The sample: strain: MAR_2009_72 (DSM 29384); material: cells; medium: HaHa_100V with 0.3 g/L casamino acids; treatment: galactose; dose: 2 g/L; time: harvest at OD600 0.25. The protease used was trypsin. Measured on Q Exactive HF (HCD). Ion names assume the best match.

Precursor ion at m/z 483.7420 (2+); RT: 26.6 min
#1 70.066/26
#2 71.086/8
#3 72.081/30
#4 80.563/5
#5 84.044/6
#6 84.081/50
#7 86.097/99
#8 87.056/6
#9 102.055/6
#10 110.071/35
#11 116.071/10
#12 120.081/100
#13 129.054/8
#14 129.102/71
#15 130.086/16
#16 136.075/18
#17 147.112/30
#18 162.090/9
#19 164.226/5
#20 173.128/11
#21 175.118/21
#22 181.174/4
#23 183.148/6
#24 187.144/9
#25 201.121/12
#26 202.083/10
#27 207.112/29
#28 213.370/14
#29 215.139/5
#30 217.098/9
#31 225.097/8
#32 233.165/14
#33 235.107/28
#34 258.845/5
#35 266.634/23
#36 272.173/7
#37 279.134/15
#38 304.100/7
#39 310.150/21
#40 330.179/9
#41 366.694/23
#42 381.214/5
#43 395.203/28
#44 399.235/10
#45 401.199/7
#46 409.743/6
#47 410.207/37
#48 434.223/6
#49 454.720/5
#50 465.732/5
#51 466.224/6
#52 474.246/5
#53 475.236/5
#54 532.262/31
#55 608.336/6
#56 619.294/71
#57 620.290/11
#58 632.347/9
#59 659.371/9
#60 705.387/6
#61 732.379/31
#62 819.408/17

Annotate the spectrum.
- y1 +R, 175.118
- y3 +GY, 395.203
- y4 +H, 532.262
- y4++, 266.634
- y5 +S, 619.294
- y5++, 310.150
- y6 +L, 732.379
- y6++, 366.694
- y7 +S, 819.408
- y7++, 410.207
- b2 +FS, 235.107
- y7-H2O++, 401.199
- b2-H2O, 217.098
- b3-H2O, 330.179
- a2, 207.112
- int(SL-CO), 173.128
- int(SL), 201.121
- int(SH), 225.097
- Imm-L/I, 86.097
- Imm-H, 110.071
- Imm-F, 120.081
- Imm-Y, 136.075

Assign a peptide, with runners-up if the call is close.
FSLSHGYR (confident, 99%)

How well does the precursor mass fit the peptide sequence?
The error is -2.6 ppm, given a calculated m/z of 483.7432.

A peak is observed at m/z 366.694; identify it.
You are looking at y6++ at m/z 366.694, which corresponds to the last 6 residues (LSHGYR), charge 2+.

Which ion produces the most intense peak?
What appears at m/z 120.081 is Imm-F, namely the immonium ion of phenylalanine.